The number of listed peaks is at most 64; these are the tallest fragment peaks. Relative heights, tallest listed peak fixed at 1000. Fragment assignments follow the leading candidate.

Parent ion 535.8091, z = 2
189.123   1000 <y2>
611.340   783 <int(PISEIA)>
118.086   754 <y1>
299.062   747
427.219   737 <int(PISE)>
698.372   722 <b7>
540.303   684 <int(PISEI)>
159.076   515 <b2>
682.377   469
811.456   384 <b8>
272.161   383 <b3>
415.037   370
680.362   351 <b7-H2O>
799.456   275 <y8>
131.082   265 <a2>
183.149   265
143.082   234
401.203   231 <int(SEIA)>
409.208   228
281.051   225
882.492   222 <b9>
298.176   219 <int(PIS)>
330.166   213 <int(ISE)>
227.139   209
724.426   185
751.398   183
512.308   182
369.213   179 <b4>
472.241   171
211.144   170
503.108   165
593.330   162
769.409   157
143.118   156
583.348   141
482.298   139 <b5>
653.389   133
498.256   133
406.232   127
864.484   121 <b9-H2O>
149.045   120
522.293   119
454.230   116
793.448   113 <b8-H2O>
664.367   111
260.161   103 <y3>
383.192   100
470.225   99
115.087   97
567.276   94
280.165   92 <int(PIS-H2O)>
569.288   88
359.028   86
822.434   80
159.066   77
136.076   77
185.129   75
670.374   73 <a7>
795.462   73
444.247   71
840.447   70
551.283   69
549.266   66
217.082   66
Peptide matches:
1. SALPISEIAAV [secure, 99%]
Chemical formula: C48H83N11O16
Precursor error: +1.6 ppm
From protein: Trifunctional enzyme subunit alpha, mitochondrial (HADHA, P40939)
Protein positions: 477-487
Organism: Homo sapiens
Observed mass: 1069.604 Da
Order taken from the database: S1-A2, S6-E7

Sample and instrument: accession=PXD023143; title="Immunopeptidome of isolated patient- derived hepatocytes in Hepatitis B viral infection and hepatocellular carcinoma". Sample origin: Homo sapiens. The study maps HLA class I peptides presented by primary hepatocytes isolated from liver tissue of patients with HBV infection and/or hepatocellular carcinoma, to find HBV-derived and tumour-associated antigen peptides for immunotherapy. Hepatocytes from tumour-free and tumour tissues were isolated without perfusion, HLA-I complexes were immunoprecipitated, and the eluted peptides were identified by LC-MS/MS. Recorded for this sample: extract: HLA-I bound peptides (immunoprecipitation). Keep in mind that nobody digested this sample with a protease before measuring it. How were the spectra acquired? On Orbitrap Fusion Lumos, using HCD.